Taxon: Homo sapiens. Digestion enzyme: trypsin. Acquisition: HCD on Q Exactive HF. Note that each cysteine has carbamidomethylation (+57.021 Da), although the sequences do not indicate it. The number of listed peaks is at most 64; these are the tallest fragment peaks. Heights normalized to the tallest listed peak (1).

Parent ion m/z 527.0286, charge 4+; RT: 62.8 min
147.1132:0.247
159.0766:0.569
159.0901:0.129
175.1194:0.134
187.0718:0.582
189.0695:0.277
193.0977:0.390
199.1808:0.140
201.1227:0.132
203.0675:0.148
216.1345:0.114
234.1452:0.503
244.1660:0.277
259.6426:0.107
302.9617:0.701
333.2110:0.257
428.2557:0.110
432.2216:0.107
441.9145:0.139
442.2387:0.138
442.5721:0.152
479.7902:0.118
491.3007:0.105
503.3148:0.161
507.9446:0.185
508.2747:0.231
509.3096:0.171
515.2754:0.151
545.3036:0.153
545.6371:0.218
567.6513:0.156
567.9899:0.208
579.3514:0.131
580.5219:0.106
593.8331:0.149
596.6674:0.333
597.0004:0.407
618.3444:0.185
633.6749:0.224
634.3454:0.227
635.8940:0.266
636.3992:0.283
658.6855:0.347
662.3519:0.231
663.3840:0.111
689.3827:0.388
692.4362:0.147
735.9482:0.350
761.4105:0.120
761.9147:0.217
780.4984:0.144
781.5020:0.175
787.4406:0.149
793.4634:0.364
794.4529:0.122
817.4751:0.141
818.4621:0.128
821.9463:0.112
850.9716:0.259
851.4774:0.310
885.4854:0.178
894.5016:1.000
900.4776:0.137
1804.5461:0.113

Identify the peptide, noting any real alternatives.
MGESDDSILRLAKADGIVSK, probability 99%

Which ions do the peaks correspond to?
mz,ion
147.1132,y1 +K
234.1452,y2 +S
333.2110,y3 +V
503.3148,y5 +GI
618.3444,y6 +D
689.3827,y7 +A
817.4751,y8 +K
579.3514,y11²⁺ +RLA
635.8940,y12²⁺ +L
692.4362,y13²⁺ +I
735.9482,y14²⁺ +S
793.4634,y15²⁺ +D
850.9716,y16²⁺ +D
567.6513,y16³⁺
894.5016,y17²⁺ +S
596.6674,y17³⁺
658.6855,y19³⁺ +GE
189.0695,b2 +MG
216.1345,y2-H2O
885.4854,y17-H2O²⁺
567.9899,y16³⁺ 13C
597.0004,y17³⁺ 13C
636.3992,y12²⁺ 13C
851.4774,y16²⁺ 13C

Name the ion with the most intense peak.
For m/z 894.5016, the assignment is y17²⁺: the last 17 residues (SDDSILRLAKADGIVSK), charge 2+.

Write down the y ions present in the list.
y1, y2, y3, y5, y6, y7, y8, y11, y12, y13, y14, y15, y16, y17 and y19.

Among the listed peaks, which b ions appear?
b2.